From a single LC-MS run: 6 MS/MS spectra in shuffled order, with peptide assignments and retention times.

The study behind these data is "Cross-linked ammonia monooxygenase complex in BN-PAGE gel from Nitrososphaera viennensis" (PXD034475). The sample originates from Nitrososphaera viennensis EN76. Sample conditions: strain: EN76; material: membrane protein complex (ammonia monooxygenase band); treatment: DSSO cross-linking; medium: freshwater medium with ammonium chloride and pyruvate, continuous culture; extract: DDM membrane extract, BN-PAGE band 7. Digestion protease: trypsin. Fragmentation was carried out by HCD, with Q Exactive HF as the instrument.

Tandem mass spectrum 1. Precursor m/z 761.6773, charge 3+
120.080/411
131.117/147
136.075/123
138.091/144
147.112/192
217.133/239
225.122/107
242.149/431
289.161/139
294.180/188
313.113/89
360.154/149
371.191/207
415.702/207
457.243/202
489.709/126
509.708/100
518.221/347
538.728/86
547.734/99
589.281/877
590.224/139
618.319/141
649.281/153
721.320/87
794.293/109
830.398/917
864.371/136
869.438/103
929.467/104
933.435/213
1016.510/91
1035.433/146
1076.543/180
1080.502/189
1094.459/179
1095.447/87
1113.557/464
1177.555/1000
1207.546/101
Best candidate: IQEYDTNNGAPFDM(+15.99)TIYFK
How sure: confident, 99%
Matched peaks:
120.080/411 = imm(F)
131.117/147 = unassigned
136.075/123 = imm(Y)
138.091/144 = unassigned
147.112/192 = y1
217.133/239 = unassigned
225.122/107 = b2-NH3
242.149/431 = b2
289.161/139 = unassigned
294.180/188 = y2
313.113/89 = unassigned
360.154/149 = internal PFD
371.191/207 = b3
415.702/207 = unassigned
457.243/202 = y3
489.709/126 = unassigned
509.708/100 = unassigned
518.221/347 = unassigned
538.728/86 = unassigned
547.734/99 = unassigned
589.281/877 = y9++
590.224/139 = unassigned
618.319/141 = unassigned
649.281/153 = b5
721.320/87 = internal PFDM(+15.99)TI
794.293/109 = unassigned
830.398/917 = unassigned
864.371/136 = b7
869.438/103 = y7-CH4SO
929.467/104 = unassigned
933.435/213 = y7
1016.510/91 = y8-CH4SO
1035.433/146 = b9
1076.543/180 = unassigned
1080.502/189 = y8
1094.459/179 = unassigned
1095.447/87 = unassigned
1113.557/464 = y9-CH4SO
1177.555/1000 = y9
1207.546/101 = unassigned
RT (min): 82.1

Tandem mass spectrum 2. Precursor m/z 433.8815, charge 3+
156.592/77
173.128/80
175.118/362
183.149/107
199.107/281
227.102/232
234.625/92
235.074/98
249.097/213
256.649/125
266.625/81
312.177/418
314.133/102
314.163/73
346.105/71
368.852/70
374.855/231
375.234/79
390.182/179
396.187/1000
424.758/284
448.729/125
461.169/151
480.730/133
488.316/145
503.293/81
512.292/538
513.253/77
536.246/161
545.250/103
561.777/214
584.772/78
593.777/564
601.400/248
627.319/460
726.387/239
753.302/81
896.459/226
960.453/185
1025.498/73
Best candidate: LPESM(+15.99)VDSLHR
How sure: confident, 99%
Matched peaks:
156.592/77 = y2++
173.128/80 = unassigned
175.118/362 = y1
183.149/107 = a2
199.107/281 = internal PE-CO
227.102/232 = internal PE
234.625/92 = unassigned
235.074/98 = internal SM(+15.99)
249.097/213 = unassigned
256.649/125 = y4++
266.625/81 = unassigned
312.177/418 = y2
314.133/102 = internal PES
314.163/73 = y5++
346.105/71 = unassigned
368.852/70 = unassigned
374.855/231 = unassigned
375.234/79 = unassigned
390.182/179 = unassigned
396.187/1000 = y10+++
424.758/284 = unassigned
448.729/125 = y8-CH4SO++
461.169/151 = internal PESM(+15.99)
480.730/133 = y8++
488.316/145 = unassigned
503.293/81 = unassigned
512.292/538 = y4
513.253/77 = y9-CH4SO++
536.246/161 = y9-H2O++
545.250/103 = y9++
561.777/214 = y10-CH4SO++
584.772/78 = y10-H2O++
593.777/564 = y10++
601.400/248 = unassigned
627.319/460 = y5
726.387/239 = y6
753.302/81 = unassigned
896.459/226 = y8-CH4SO
960.453/185 = y8
1025.498/73 = y9-CH4SO
RT (min): 31.9

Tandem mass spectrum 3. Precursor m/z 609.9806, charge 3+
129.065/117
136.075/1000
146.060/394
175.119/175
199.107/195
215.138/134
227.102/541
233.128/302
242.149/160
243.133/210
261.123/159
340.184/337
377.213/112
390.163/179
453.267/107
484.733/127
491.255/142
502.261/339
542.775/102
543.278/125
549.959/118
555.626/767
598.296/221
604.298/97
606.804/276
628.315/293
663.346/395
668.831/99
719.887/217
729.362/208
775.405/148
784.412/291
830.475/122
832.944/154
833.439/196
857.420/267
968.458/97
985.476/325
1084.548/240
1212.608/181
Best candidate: YPELIQVQQTHNTTR
How sure: confident, 99%
Matched peaks:
129.065/117 = unassigned
136.075/1000 = imm(Y)
146.060/394 = unassigned
175.119/175 = y1
199.107/195 = internal PE-CO
215.138/134 = internal EL-CO
227.102/541 = internal PE
233.128/302 = a2
242.149/160 = internal IQ
243.133/210 = internal EL
261.123/159 = b2
340.184/337 = internal PEL
377.213/112 = y3
390.163/179 = b3
453.267/107 = internal PELI
484.733/127 = y8-NH3++
491.255/142 = y4
502.261/339 = unassigned
542.775/102 = y9++
543.278/125 = y9++ M+1
549.959/118 = unassigned
555.626/767 = y14+++
598.296/221 = y10-NH3++
604.298/97 = precursor-NH3+++
606.804/276 = y10++
628.315/293 = y5
663.346/395 = y11++
668.831/99 = unassigned
719.887/217 = y12++
729.362/208 = y6
775.405/148 = y13-H2O++
784.412/291 = y13++
830.475/122 = unassigned
832.944/154 = y14++
833.439/196 = y14++ M+1
857.420/267 = y7
968.458/97 = y8-NH3
985.476/325 = y8
1084.548/240 = y9
1212.608/181 = y10
RT (min): 45.6

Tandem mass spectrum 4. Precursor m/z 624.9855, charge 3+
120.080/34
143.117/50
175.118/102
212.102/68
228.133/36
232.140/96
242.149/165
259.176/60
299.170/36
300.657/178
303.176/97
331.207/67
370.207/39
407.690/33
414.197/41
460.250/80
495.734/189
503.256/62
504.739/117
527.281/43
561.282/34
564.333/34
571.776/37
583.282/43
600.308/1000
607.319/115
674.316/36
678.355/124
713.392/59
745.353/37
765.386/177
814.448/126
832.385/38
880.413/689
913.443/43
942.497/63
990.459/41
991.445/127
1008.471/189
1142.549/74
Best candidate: LDQGIM(+15.99)ASVQTIPAEQR
How sure: confident, 98%
Matched peaks:
120.080/34 = unassigned
143.117/50 = unassigned
175.118/102 = y1
212.102/68 = unassigned
228.133/36 = internal VQ
232.140/96 = unassigned
242.149/165 = unassigned
259.176/60 = unassigned
299.170/36 = internal QGI
300.657/178 = y5++
303.176/97 = y2
331.207/67 = unassigned
370.207/39 = unassigned
407.690/33 = unassigned
414.197/41 = b4
460.250/80 = unassigned
495.734/189 = unassigned
503.256/62 = y4
504.739/117 = unassigned
527.281/43 = b5
561.282/34 = unassigned
564.333/34 = unassigned
571.776/37 = unassigned
583.282/43 = y5-NH3
600.308/1000 = y5
607.319/115 = unassigned
674.316/36 = b6
678.355/124 = unassigned
713.392/59 = y6
745.353/37 = b7
765.386/177 = unassigned
814.448/126 = unassigned
832.385/38 = b8
880.413/689 = unassigned
913.443/43 = b9-H2O
942.497/63 = y8
990.459/41 = unassigned
991.445/127 = unassigned
1008.471/189 = unassigned
1142.549/74 = b11-H2O
RT (min): 56.2

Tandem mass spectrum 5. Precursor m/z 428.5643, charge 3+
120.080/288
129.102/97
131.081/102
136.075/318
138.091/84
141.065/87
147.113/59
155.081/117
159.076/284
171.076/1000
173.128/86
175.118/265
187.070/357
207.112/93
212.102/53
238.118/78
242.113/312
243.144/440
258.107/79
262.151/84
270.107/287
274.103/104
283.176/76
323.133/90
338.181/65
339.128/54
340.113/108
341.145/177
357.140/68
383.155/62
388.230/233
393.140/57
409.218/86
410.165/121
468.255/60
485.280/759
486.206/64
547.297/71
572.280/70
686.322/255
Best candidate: VTHAYNIPGGVR
How sure: confident, 99%
Matched peaks:
120.080/288 = unassigned
129.102/97 = unassigned
131.081/102 = unassigned
136.075/318 = imm(Y)
138.091/84 = unassigned
141.065/87 = unassigned
147.113/59 = unassigned
155.081/117 = unassigned
159.076/284 = unassigned
171.076/1000 = unassigned
173.128/86 = a2
175.118/265 = y1
187.070/357 = unassigned
207.112/93 = unassigned
212.102/53 = internal PGG
238.118/78 = unassigned
242.113/312 = unassigned
243.144/440 = y5++
258.107/79 = unassigned
262.151/84 = unassigned
270.107/287 = unassigned
274.103/104 = unassigned
283.176/76 = unassigned
323.133/90 = unassigned
338.181/65 = b3
339.128/54 = unassigned
340.113/108 = unassigned
341.145/177 = unassigned
357.140/68 = unassigned
383.155/62 = unassigned
388.230/233 = y4
393.140/57 = unassigned
409.218/86 = b4
410.165/121 = unassigned
468.255/60 = y5-NH3
485.280/759 = y5
486.206/64 = internal HAYN
547.297/71 = unassigned
572.280/70 = b5
686.322/255 = b6
RT (min): 36.9

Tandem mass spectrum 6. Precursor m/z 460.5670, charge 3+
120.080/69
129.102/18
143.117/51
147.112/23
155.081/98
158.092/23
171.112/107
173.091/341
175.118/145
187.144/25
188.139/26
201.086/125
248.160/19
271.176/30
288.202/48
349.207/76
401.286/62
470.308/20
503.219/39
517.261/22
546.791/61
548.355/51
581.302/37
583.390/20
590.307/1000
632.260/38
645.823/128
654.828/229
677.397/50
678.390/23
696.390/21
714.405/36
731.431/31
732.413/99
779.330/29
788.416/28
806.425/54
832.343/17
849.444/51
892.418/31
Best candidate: AESSRGDEFLLR
How sure: confident, 99%
Matched peaks:
120.080/69 = imm(F)
129.102/18 = unassigned
143.117/51 = unassigned
147.112/23 = unassigned
155.081/98 = unassigned
158.092/23 = y1-NH3
171.112/107 = unassigned
173.091/341 = a2
175.118/145 = y1
187.144/25 = unassigned
188.139/26 = unassigned
201.086/125 = b2
248.160/19 = unassigned
271.176/30 = y2-NH3
288.202/48 = y2
349.207/76 = unassigned
401.286/62 = y3
470.308/20 = unassigned
503.219/39 = unassigned
517.261/22 = unassigned
546.791/61 = y9++
548.355/51 = y4
581.302/37 = y10-H2O++
583.390/20 = unassigned
590.307/1000 = y10++
632.260/38 = unassigned
645.823/128 = y11-H2O++
654.828/229 = y11++
677.397/50 = y5
678.390/23 = unassigned
696.390/21 = unassigned
714.405/36 = unassigned
731.431/31 = unassigned
732.413/99 = unassigned
779.330/29 = unassigned
788.416/28 = unassigned
806.425/54 = unassigned
832.343/17 = b8
849.444/51 = y7
892.418/31 = unassigned
RT (min): 42.8